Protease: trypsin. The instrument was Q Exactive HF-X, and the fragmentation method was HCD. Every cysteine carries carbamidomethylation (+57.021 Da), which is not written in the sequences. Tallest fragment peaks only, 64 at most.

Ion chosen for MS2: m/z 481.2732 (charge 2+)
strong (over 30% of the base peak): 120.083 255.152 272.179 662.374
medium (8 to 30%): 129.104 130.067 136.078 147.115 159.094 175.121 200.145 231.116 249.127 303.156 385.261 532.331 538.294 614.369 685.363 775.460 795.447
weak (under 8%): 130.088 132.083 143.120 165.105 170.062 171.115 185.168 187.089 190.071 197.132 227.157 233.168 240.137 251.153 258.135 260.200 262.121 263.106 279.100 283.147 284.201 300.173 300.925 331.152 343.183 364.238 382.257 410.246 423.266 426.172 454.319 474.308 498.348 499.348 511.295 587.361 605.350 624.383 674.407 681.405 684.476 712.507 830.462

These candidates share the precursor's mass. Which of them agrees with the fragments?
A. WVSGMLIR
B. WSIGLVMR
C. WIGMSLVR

Choice C (WIGMSLVR).

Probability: 99%
Labelled peaks:
m/z 175.121: y1
m/z 474.308: y4
m/z 605.350: y5
m/z 662.374: y6
m/z 775.460: y7
m/z 300.173: b2
m/z 272.179: a2
m/z 159.094: immonium W